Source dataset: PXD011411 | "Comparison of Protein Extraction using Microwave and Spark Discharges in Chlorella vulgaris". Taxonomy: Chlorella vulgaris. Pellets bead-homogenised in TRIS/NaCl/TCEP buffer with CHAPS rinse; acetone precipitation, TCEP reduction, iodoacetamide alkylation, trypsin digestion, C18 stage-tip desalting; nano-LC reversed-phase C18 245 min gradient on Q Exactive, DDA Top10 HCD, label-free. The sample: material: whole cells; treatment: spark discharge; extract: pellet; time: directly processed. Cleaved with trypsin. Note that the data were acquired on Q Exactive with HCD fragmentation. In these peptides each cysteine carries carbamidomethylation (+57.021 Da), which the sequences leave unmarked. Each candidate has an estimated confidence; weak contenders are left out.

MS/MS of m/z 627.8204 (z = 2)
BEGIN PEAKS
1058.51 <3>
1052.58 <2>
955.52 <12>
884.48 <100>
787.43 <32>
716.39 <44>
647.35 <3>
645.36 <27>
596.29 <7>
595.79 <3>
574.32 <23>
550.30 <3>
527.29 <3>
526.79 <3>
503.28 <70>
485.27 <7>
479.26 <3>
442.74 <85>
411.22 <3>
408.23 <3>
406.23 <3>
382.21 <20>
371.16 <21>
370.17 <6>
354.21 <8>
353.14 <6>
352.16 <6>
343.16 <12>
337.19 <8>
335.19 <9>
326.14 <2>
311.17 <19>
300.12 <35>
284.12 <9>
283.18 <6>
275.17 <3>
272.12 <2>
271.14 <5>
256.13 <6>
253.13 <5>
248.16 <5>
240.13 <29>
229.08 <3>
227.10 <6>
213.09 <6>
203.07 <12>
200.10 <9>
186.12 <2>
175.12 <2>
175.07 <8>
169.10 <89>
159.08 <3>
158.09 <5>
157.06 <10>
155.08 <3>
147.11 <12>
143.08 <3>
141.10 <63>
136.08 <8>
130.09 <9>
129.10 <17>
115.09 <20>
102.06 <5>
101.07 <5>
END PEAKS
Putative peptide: SDPAPAAAAPASTK
Estimated confidence: near certain, 99%
Mass error: +0.8 ppm
Explained intensity: 87%
Cleavages seen: 12 of 13
Protein match: isoamylase (D9Q98_001187, A0A9D4TZE6)
Measured neutral mass: 1253.626 Da
Residues whose order the peaks leave open: S1-D2
Peak assignments: 147.11 y1, 248.16 y2, 335.19 y3, 406.23 y4, 503.28 y5, 574.32 y6, 645.36 y7, 716.39 y8, 787.43 y9, 884.48 y10, 442.74 y10^2+, 955.52 y11, 1052.58 y12, 526.79 y12^2+, 203.07 b2, 300.12 b3, 371.16 b4, 129.10 y1-H2O, 130.09 y1-NH3, 485.27 y5-H2O, 353.14 b4-H2O, 175.07 a2, 272.12 a3, 343.16 a4, 115.09 int AA-CO, 141.10 int PA-CO, 143.08 int AA, 159.08 int AS, 169.10 int PA, 213.09 int DP, 240.13 int APA, 256.13 int PAS, 284.12 int DPA, 311.17 int APAA, 337.19 int PAPA, 382.21 int PAAAA, 408.23 int PAPAA, 479.26 int PAPAAA, 527.29 y12^2+ isotope